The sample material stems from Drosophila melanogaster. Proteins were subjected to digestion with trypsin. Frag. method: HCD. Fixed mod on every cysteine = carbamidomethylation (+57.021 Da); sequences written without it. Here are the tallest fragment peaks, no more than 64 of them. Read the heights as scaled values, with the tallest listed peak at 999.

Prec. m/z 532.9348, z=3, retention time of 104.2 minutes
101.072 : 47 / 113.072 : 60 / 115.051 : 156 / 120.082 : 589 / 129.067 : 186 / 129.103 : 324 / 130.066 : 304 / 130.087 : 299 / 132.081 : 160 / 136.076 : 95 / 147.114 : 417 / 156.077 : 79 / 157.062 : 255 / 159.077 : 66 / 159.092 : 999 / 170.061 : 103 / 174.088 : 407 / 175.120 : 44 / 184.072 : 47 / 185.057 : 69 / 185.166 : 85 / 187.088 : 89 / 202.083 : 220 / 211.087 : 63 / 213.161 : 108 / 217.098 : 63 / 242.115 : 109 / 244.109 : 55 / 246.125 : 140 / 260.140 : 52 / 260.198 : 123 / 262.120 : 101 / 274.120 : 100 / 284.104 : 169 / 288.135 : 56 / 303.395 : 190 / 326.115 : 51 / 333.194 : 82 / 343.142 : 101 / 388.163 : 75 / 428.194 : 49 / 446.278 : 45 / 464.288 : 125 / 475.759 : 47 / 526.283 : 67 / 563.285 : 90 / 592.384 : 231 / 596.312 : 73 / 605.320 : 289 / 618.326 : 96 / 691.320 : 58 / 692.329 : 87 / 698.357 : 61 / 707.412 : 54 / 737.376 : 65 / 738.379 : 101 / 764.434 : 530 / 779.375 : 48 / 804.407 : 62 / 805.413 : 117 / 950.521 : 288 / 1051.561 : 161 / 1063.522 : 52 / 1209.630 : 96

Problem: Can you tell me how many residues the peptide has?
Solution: 14 residues in total.

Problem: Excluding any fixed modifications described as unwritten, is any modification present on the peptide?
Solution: The answer is no.

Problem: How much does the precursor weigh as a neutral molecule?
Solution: Take the m/z, subtract 1.00728, multiply what remains by 3, and you get 1595.783 Da.

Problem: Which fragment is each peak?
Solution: 147.11 y1; 260.20 y2; 464.29 y4; 592.38 y5; 707.41 y6; 764.43 y7; 950.52 y8; 475.76 y8++; 1051.56 y9; 526.28 y9++; 1209.63 y11; 605.32 y11++; 698.36 y12++; 202.08 b2; 388.16 b3; 129.10 y1-H2O; 130.09 y1-NH3; 446.28 y4-H2O; 596.31 y11-H2O++; 184.07 b2-H2O; 185.06 b2-NH3; 174.09 a2; 159.08 internal GT; 244.11 internal WG; 246.13 internal SW-CO; 260.14 internal TW-CO; 274.12 internal SW; 288.14 internal TW; 333.19 internal KGF; 120.08 imm. F; 159.09 imm. W

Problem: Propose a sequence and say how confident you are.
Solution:
1) NSWGTTWGDKGFIK [0.99]

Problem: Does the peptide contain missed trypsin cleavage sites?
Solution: 1 found, after K10.

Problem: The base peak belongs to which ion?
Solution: m/z 159.092 is identified as imm. W, representing the immonium ion of tryptophan.

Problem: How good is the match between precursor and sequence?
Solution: Compared with the calculated m/z (532.9317), the error amounts to +5.8 ppm.

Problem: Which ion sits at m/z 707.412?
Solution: The peak at m/z 707.412 belongs to y6, i.e. the last 6 residues (DKGFIK), charge 1+.